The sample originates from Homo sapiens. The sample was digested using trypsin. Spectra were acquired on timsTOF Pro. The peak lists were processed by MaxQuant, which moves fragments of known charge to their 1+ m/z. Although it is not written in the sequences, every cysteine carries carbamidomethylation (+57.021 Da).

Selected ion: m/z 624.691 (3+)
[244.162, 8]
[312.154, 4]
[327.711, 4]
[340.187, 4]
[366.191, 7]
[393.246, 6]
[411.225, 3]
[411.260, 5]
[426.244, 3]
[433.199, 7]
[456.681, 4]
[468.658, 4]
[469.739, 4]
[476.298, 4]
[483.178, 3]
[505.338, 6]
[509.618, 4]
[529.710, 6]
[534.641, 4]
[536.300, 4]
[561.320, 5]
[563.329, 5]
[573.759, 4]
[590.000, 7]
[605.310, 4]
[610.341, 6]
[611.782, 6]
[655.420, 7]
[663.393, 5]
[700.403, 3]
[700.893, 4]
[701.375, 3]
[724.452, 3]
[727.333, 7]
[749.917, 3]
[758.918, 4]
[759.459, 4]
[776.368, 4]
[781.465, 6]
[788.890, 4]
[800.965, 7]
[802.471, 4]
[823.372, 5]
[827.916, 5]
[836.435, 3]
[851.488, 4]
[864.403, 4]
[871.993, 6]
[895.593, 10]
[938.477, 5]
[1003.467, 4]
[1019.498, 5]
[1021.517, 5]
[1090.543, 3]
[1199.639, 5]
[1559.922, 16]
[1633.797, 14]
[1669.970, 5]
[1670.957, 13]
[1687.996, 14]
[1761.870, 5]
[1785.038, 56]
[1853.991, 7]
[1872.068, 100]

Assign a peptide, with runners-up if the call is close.
SPQDEGLHLLKPLSIPK (prob. 99%)

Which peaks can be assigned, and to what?
y2: 244.162
y6^2: 327.711
y8: 895.593
y14: 1559.922
y15: 1687.996
y15^3: 563.329
y16: 1785.038
b7: 727.333
b10: 1090.543
y15-H2O: 1669.970
y15-NH3: 1670.957
parent: 1872.068
int PLSI: 411.260